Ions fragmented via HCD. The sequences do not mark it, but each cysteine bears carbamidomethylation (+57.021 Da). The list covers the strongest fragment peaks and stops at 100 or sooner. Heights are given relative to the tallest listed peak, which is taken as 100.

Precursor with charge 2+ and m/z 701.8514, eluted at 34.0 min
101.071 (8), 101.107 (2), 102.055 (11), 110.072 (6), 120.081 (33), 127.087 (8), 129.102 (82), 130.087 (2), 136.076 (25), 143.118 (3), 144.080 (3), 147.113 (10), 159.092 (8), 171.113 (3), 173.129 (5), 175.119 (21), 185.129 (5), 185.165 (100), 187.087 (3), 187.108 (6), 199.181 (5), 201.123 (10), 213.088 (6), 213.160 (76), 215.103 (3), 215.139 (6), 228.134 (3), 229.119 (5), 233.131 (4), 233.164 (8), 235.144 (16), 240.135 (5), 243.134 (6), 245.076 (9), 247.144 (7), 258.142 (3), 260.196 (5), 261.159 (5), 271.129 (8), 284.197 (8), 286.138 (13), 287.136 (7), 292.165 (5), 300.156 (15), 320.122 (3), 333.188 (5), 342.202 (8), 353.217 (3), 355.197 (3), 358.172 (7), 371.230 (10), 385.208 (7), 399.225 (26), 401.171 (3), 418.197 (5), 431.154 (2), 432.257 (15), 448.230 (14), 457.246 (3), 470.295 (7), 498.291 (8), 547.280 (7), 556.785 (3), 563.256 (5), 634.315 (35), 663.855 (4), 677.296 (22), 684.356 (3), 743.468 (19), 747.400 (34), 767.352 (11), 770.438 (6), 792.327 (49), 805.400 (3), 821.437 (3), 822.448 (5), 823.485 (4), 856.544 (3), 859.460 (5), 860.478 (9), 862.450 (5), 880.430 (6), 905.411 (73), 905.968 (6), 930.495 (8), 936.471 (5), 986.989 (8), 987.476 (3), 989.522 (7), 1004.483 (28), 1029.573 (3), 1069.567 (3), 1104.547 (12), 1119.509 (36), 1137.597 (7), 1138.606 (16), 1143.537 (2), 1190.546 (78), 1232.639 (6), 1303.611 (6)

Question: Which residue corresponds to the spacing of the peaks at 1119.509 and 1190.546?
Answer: gap=71.037; residue=alanine (A); residue mass=71.037

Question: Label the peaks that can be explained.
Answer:
  185.17 a(2)
  1190.55 y(10)
  213.16 b(2)
  905.41 y(7)
  792.33 y(6)
  1119.51 y(9)
  1004.48 y(8)
  399.23 b(4)
  677.30 y(5)
  175.12 y(1)
  300.16 internal LAD
  448.23 y(3)
  286.14 internal ADV
  201.12 internal ID-CO
  371.23 a(4)
  159.09 Imm-W
  284.20 b(3)
  498.29 b(5)
  470.30 a(5)
  1303.61 y(11)
  187.11 internal DV-CO
  185.13 internal LA
  563.26 y(4)
  229.12 internal ID
  215.10 internal DV

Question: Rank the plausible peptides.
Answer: VLADVIDNDSWR - very strong

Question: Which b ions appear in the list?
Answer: b2, b3, b4 and b5.

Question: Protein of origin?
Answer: Bifunctional phosphoribosylaminoimidazole carboxylase/phosphoribosylaminoimidazole succinocarboxamide synthetase (PAICS, P22234), residues 204 to 215.

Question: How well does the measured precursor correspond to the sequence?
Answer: The calculated m/z equals 701.8517; accordingly, the error equals -0.4 ppm.

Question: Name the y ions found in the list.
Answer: y1, y3, y4, y5, y6, y7, y8, y9, y10 and y11.